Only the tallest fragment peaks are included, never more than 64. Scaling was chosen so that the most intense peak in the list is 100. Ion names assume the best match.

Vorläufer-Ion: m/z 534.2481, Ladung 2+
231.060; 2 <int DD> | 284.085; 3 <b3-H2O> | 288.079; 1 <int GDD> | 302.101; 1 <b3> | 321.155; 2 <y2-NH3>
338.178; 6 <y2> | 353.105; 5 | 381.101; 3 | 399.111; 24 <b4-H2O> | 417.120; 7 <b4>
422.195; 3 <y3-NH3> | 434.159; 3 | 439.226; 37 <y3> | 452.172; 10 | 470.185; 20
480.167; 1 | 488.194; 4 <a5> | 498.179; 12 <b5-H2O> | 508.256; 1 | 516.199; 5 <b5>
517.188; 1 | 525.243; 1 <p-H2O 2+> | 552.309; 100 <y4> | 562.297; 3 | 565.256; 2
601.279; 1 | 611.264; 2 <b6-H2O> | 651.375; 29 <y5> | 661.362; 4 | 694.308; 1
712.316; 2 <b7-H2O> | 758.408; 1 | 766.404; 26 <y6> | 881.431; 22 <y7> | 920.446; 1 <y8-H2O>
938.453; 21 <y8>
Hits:
1) EGDDVLTYR, 99%
Modified residues: none | Calculated monoisotopic mass: 1066.4931 Da | Error: -10.7 ppm | Explained intensity: 84% | Backbone bonds with an ion: 7 of 8 | Protein: Pyruvate decarboxylase (PDIGIT_LOCUS11556, A0A9W4UQC2) | Residues: 514-522 | Order not fixed by the main ion series: Y8-R9

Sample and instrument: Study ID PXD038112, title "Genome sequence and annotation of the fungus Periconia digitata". Sample source (organism): Periconia digitata. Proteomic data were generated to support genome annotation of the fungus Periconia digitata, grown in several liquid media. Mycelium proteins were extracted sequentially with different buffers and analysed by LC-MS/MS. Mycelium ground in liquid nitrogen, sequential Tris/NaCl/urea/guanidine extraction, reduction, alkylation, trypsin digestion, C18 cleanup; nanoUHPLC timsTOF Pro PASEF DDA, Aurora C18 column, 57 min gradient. Recorded for this sample: strain: Y3 (CNCM I-4278); material: mycelium. The peptides result from digestion with trypsin. Analysis was carried out on timsTOF Pro.